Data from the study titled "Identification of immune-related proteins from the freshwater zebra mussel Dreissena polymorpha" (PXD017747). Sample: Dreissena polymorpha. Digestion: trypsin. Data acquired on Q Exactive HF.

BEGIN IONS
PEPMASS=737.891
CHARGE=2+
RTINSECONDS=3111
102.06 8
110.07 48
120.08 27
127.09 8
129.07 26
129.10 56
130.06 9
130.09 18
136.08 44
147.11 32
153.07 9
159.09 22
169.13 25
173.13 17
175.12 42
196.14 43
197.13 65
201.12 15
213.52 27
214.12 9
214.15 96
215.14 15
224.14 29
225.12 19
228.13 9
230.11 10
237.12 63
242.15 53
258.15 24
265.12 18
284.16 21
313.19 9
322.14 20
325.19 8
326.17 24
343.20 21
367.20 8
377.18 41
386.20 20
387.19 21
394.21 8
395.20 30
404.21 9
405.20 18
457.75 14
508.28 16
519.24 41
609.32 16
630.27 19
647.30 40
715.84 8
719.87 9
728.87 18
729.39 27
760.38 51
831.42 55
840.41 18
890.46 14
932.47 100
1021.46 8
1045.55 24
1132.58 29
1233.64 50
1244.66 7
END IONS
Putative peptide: QLTSLTALQDQEK - 99%
Modified residues: none | Formula: C62H107N17O24 | Calculated mass: 1473.7675 Da | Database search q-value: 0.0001 | Source protein: Uncharacterized protein (DPMN_083583, A0A9D3YCU6) | Residues: 219-231 | Taxon: Dreissena polymorpha
Ions assigned: 147.11 is y1, 404.21 is y3, 519.24 is y4, 647.30 is y5, 760.38 is y6, 831.42 is y7, 932.47 is y8, 1045.55 is y9, 1132.58 is y10, 1233.64 is y11, 242.15 is b2, 343.20 is b3, 129.10 is y1-H2O, 130.09 is y1-NH3, 258.15 is y2-H2O, 386.20 is y3-H2O, 387.19 is y3-NH3, 630.27 is y5-NH3, 224.14 is b2-H2O, 225.12 is b2-NH3, 325.19 is b3-H2O, 326.17 is b3-NH3, 214.15 is a2, 173.13 is int(SL-CO), 197.13 is int(LT-H2O), 201.12 is int(SL), 215.14 is int(LT), 313.19 is int(ALQ), 102.06 is imm(E)